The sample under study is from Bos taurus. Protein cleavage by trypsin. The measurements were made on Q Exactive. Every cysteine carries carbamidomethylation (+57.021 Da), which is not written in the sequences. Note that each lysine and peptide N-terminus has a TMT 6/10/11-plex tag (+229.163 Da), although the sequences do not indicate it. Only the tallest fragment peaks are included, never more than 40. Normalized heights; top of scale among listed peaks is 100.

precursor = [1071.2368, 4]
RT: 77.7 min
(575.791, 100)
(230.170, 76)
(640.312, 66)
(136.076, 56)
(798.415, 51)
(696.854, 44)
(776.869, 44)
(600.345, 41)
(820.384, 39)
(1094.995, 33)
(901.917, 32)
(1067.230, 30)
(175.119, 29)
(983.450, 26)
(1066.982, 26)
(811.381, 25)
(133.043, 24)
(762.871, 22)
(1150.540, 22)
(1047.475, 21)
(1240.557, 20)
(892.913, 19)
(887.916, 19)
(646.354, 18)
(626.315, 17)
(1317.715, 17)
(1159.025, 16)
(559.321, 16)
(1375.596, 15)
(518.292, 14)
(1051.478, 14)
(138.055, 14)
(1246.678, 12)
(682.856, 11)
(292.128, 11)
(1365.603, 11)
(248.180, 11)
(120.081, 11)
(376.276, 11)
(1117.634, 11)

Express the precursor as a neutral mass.
First m/z − 1.00728, then × 4: 4280.918 Da.

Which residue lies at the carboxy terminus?
Arginine, symbol R.

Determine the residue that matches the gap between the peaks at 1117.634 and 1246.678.
Between the peaks lies a gap of 129.044, matching glutamate (E), for which the residue mass is 129.043.

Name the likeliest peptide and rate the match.
KCQCDELCSYYQSCCADFMAECKPQVTR (secure, 99%)

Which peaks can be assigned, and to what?
120.081 is imm. F, 133.043 is imm. C(cam), 136.076 is imm. Y, 175.119 is y1, 230.170 is intact tag, 292.128 is int. YQ, 518.292 is int. CK, 559.321 is y7++, 575.791 is b5++, 600.345 is y5, 640.312 is b6++, 696.854 is b7++, 776.869 is b8++, 798.415 is y11++, 811.381 is b9-H2O++, 820.384 is b9++, 892.913 is b10-H2O++, 901.917 is b10++, 983.450 is b11++, 1047.475 is b12++, 1051.478 is y15++, 1066.982 is prec-NH3++++, 1067.230 is prec-NH3++++ 13C, 1094.995 is y16++, 1117.634 is y7, 1159.025 is y17++, 1240.557 is y18++, 1246.678 is y8, 1317.715 is y9, 1365.603 is y20++

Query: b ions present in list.
b5, b6, b7, b8, b9, b10, b11 and b12.

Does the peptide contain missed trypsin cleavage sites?
The chain stayed uncut after K1, which makes 1.

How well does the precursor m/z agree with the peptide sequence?
The error is +0.5 ppm, given a calculated m/z of 1071.2362.